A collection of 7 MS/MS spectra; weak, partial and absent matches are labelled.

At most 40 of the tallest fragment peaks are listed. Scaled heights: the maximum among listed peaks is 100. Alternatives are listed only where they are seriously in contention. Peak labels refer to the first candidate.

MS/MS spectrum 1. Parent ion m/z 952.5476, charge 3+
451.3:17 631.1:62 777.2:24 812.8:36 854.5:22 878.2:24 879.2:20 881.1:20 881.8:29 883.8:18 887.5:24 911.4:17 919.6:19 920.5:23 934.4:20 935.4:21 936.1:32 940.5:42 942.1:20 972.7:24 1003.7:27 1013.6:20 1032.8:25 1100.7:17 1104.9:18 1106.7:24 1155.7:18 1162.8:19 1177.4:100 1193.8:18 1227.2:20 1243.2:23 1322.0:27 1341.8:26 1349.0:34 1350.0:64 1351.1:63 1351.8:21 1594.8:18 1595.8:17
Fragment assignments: b6(2+) = 631.1, b8(2+) = 777.2, b9(2+) = 812.8, b10(2+) = 878.2, b11(2+) = 942.1, y9 = 972.7, b4 = 1032.8, y10 = 1100.7, b15(2+) = 1162.8, y14 = 1594.8, y14 isotope = 1595.8
Likeliest peptide: (tmtpro)-VVK(tmtpro)PLDYEAMQSLQLSIGVR picked at isotope +1 0.80

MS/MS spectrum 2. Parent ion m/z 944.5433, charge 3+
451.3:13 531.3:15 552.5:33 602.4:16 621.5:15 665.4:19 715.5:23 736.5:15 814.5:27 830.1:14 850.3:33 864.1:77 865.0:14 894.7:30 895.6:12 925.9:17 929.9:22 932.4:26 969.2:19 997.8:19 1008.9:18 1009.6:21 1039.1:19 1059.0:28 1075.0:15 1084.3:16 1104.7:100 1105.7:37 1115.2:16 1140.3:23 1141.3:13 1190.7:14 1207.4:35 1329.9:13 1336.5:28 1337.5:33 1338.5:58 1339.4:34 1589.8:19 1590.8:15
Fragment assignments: y1 = 451.3, b2 = 531.3, y2 = 552.5, b3 = 602.4, y9(2+) = 621.5, y3 = 665.4, b4 = 715.5, y4 = 736.5, b5 = 814.5, y13(2+) = 830.1, b14(2+) = 864.1, y14(2+) or y6 = 894.7, y15(2+) = 929.9, b16(2+) = 969.2, b17(2+) = 997.8, y17(2+) = 1008.9, b18-H2O(2+) = 1039.1, y18(2+) = 1059.0, y8 = 1104.7, y8 isotope = 1105.7, y19(2+) = 1115.2, b20(2+) = 1140.3, b21(2+) = 1190.7, y21(2+) = 1207.4, b13 = 1589.8, b13 isotope = 1590.8
Likeliest peptide: (tmtpro)-ILAIVGTAESNSEHPLGTAITK(tmtpro) picked at isotope +1 0.98
Cleavages seen: 15 of 21
Protein's organism: Homo sapiens

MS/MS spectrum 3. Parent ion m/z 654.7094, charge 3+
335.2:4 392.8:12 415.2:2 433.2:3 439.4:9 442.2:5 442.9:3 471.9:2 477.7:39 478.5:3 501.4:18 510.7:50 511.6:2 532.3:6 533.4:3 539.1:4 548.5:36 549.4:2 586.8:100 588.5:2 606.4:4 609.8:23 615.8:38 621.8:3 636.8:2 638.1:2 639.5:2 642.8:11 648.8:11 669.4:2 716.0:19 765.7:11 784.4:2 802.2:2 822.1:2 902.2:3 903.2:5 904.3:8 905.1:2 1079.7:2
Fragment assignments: b4(2+) = 335.2, b5(2+) = 392.8, b7(3+) = 439.4, b6(2+) = 442.2, y10(3+) or b8(3+) = 477.7, y11(3+) or b9(3+) = 510.7, b10(3+) = 548.5, b11(3+) = 586.8, b12-H2O(3+) = 609.8, b12(3+) = 615.8, p-H2O(3+) = 648.8, b4 = 669.4, y10(2+) or b8(2+) = 716.0, y11(2+) or b9(2+) = 765.7, b5 = 784.4, b10(2+) = 822.1, y7 = 1079.7
Likeliest peptide: (tmtpro)-GAVHDVK(tmtpro)DVLDSV 0.90
Precursor mass error: -0.8 ppm
Cleavages seen: 7 of 12
Protein's organism: Homo sapiens

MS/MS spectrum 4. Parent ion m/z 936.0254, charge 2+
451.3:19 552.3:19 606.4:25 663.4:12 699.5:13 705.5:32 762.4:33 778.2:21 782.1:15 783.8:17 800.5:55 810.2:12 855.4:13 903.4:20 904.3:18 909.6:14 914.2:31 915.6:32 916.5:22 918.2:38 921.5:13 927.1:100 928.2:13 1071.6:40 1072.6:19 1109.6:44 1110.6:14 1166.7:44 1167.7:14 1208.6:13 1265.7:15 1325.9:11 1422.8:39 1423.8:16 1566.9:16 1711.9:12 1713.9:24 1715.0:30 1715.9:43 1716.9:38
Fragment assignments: y1 = 451.3, y2 = 552.3, b3 = 606.4, y3 = 699.5, b4 = 705.5, b5 = 762.4, y4 = 800.5, y5 = 915.6, y5 isotope = 916.5, p-H2O(2+) = 927.1, b7 = 1071.6, b7 isotope = 1072.6, y6 = 1109.6, y6 isotope = 1110.6, y7 = 1166.7, y7 isotope = 1167.7, y8 = 1265.7
Likeliest peptide: (tmtpro)-STLVGH(cam)DTFTK(tmtpro) 0.75

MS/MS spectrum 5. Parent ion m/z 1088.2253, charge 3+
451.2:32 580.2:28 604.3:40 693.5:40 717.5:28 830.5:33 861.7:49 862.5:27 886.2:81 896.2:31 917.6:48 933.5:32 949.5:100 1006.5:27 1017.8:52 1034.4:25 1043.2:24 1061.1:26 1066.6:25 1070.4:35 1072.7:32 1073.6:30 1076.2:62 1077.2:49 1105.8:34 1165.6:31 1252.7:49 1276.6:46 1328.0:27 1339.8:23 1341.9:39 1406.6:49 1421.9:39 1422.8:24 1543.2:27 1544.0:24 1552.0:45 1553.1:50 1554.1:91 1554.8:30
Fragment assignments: y1 = 451.2, y2 = 580.2, b3 = 604.3, y3 = 693.5, b4 = 717.5, y4 = 830.5, y5 = 917.6, b6 = 933.5, a7 = 1006.5, y18(2+) = 1165.6, b9 = 1252.7, b10 = 1339.8, b22(2+) = 1341.9, b23(2+) = 1406.6, y23(2+) = 1421.9
Likeliest peptide: (tmtpro)-DALLSETAFSMNSTEENSLSHLEK(tmtpro) picked at isotope +1 0.45; (tmtpro)-DALLSETAFSMNSTEEN(deam)SLSHLEK(tmtpro) 0.35; (tmtpro)-DALLSETAFSMN(deam)STEENSLSHLEK(tmtpro) 0.20
Protein's organism: Homo sapiens

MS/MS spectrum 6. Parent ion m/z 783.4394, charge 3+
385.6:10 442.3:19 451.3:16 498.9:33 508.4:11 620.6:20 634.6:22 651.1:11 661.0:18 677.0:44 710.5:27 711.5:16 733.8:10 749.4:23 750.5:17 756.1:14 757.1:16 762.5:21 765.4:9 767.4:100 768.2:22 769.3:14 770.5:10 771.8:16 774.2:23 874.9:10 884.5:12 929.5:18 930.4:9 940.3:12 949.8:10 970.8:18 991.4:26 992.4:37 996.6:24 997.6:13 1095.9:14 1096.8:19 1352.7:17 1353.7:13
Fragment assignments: y4(2+) or b4(2+) = 385.6, b5(2+) = 442.3, y1 = 451.3, b6(2+) = 498.9, b9(2+) = 661.0, y9(2+) = 677.0, b10(2+) = 710.5, y10(2+) = 733.8, y5 = 929.5, y5 isotope = 930.4, b14(2+) or y14-H2O(2+) = 949.8, b6 = 996.6, b6 isotope = 997.6, y9 = 1352.7, y9 isotope = 1353.7
Likeliest peptide: K(tmtpro)AHEILPNLVC(cam)C(cam)SAK(tmtpro) 0.75; (tmtpro)-KAHEILPNLVC(cam)C(cam)SAK(tmtpro) 0.15
Protein's organism: Homo sapiens

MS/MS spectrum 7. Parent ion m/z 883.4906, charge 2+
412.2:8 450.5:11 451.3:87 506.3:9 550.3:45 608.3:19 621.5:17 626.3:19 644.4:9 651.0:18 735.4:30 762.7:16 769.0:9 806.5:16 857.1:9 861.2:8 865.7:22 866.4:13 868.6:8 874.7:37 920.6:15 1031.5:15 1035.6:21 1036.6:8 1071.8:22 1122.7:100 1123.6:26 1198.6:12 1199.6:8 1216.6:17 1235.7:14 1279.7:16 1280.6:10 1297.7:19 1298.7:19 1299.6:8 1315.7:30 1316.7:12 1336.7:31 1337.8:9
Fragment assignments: b4-H2O = 412.2, y1 = 451.3, y2 = 550.3, y3 = 621.5, b6-H2O = 626.3, b6 = 644.4, y4 = 735.4, y12(2+) = 769.0, y5 = 806.5, p-H2O(2+) = 874.7, y6 = 920.6, b10 = 1031.5, y7 = 1035.6, y7 isotope = 1036.6, y8 = 1122.7, y8 isotope = 1123.6, b12-H2O = 1198.6, b12 = 1216.6, y9 = 1235.7, b13-H2O = 1297.7, b13-NH3 = 1298.7, b13-NH3 isotope = 1299.6, b13 = 1315.7, b13 isotope = 1316.7, y10 = 1336.7, y10 isotope = 1337.8
Likeliest peptide: TQTVTISDNANAVK(tmtpro) 0.99
Precursor mass error: +7.0 ppm
Cleavages seen: 11 of 13
Protein's organism: Homo sapiens

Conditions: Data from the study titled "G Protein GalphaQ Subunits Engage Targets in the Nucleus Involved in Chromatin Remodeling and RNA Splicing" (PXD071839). Species sampled: Homo sapiens. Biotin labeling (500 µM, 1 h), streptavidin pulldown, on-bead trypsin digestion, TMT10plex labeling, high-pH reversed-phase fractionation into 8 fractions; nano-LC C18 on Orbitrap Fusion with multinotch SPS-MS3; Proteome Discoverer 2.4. Conditions of this sample: strain: HEK293A; material: cells; extract: streptavidin pulldown of biotinylated proteins; multiplexed conditions: Galphaq(Q209L)-TurboID, Galphaq(wild type)-TurboID, TurboID-CaaX control. Proteins were digested with trypsin. The instrument was Orbitrap Fusion, and the fragmentation method was CID. The fragment scans are low resolution (about ±0.5 m/z).